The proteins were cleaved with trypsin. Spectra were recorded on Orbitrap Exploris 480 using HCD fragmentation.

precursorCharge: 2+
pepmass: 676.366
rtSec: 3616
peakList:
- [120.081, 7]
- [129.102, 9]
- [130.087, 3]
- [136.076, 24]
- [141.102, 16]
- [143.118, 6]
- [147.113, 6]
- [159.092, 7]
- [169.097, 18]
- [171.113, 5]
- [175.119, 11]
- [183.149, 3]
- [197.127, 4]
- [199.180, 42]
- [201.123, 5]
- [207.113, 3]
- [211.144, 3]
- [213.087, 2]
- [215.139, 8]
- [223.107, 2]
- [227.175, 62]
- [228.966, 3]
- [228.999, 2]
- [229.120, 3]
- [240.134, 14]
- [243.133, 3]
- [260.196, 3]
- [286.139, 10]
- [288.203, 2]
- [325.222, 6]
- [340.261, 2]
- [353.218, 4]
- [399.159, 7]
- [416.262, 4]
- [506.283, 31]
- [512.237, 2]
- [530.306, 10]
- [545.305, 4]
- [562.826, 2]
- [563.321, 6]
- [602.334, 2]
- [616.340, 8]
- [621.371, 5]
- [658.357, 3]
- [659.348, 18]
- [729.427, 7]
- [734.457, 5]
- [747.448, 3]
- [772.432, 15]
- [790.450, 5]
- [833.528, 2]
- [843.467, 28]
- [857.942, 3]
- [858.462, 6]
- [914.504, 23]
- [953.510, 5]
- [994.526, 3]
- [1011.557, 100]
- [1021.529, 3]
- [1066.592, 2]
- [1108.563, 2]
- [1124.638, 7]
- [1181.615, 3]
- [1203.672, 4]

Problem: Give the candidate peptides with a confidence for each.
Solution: VADLYINPFTAK, high

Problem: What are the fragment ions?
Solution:
ion	m/z
imm F	120.081
y_1-H2O	129.102
y_1-NH3	130.087
imm Y	136.076
a_2	143.118
y_1	147.113
b_2	171.113
y_2-NH3	201.123
b_3	286.139
y_5-H2O	545.305
y_5	563.321
y_6-H2O	659.348
y_7-H2O	772.432
y_7	790.450
y_8	953.510
y_9	1066.592
y_10	1181.615

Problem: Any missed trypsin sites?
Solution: Count: 0.

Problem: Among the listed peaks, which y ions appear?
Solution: y1, y5, y7, y8, y9 and y10.